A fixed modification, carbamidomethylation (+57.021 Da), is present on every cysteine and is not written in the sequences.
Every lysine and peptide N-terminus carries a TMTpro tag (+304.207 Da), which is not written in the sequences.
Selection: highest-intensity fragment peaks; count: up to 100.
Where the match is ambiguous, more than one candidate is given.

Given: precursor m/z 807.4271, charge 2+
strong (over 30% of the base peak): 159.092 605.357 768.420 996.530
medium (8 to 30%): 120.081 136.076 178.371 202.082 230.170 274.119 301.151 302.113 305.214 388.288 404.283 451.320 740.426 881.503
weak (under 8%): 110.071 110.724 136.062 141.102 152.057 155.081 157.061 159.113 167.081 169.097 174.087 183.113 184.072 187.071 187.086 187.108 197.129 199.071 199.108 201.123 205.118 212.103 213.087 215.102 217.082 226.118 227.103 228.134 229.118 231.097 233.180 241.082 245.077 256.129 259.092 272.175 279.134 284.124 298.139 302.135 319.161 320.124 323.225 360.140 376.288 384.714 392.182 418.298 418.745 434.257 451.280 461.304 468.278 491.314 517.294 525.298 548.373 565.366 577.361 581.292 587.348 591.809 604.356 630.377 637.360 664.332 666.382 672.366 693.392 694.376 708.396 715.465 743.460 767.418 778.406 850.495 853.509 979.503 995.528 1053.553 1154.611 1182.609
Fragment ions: y(2) +SV (205.118), y(3) +N (319.161), b(1) +V (404.283), b(2) +S (491.314), b(3) +N (605.357), b(4) +Y (768.420), b(5) +I (881.503), b(6) +D (996.530), b(7) +W (1182.609), y(2)-H2O (187.108), y(3)-H2O (301.151), y(3)-NH3 (302.135), b(3)-H2O (587.348), b(6)-NH3 (979.503), a(1) (376.288), a(3) (577.361), a(4) (740.426), a(5) (853.509), a(7) (1154.611), SN-CO internal (174.087), SN-H2O internal (184.072), ID-CO internal (201.123), SN internal (202.082), IN internal (228.134), ID internal (229.118), DW-CO internal (274.119), DW internal (302.113), YID internal (392.182), immonium Y (136.076), immonium W (159.092), tag ion (305.214)
Plausible peptides:
1) VSNYIDWINSV: 0.99
Modifications: only the fixed ones | Precursor error: -1.6 ppm | Intensity explained: 62% | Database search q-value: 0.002 | Protein: Chymotrypsin-like elastase family member 2A (Cela2a, P05208) | Location: 257-267 | Protein's organism: Mus musculus | Observed mass: 1612.840 Da | Stretches of unproven order: S10-V11

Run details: Taxonomy: Mus musculus. Sample conditions: material: pancreas tissue; extract: phosphopeptide enrichment (Fe-NTA). Digestion enzyme: trypsin. Acquired on Orbitrap Fusion Lumos with HCD.